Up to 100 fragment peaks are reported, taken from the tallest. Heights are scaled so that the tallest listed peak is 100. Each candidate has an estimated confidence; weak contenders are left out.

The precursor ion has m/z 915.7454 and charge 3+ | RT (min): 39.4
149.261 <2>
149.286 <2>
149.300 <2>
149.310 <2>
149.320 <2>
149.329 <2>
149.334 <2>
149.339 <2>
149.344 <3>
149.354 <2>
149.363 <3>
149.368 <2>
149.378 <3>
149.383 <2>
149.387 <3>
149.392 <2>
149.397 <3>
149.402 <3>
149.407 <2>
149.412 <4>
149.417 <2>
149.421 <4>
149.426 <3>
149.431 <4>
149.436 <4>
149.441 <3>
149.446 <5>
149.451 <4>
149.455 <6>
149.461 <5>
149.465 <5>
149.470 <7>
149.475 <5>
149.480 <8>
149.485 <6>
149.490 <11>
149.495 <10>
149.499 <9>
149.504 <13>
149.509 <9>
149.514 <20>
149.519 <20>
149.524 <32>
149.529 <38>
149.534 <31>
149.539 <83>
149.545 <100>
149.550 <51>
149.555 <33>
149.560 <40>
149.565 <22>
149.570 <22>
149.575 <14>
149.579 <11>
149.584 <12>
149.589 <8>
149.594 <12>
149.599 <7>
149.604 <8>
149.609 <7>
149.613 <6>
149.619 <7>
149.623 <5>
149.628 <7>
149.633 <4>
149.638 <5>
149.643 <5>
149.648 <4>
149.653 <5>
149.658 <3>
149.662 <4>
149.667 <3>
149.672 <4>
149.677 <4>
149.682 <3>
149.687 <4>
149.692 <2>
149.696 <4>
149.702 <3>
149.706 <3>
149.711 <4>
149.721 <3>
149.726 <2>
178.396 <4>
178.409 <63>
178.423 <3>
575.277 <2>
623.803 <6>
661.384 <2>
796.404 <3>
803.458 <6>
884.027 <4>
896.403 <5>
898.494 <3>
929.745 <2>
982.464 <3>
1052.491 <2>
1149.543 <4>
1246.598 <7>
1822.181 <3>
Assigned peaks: 896.403 y8+, 1052.491 y10+, 1149.543 y11+, 575.277 y11++, 1246.598 y12+, 623.803 y12++, 796.404 b4+, 982.464 b6+
Best candidate: [TMTpro]-MSIC[Carbamidomethyl]GENENC[Carbamidomethyl]PPGVGAC[Carbamidomethyl]FGQTR
Reliability: weak, 45%
Measured neutral mass: 2744.214 Da

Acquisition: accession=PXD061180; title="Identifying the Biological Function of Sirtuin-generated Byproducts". Sample: Homo sapiens. Recorded for this sample: strain: HCT116; material: cell lysate; extract: soluble fraction after 48-58 °C heat gradient; multiplexed treatments: water control, O-acetyl-ADP-ribose, ADP-ribose, nicotinamide, NAD, AMP (1 mM each). Peptides were produced with trypsin as the protease. Fragmentation by HCD; spectra measured on Orbitrap Fusion Lumos.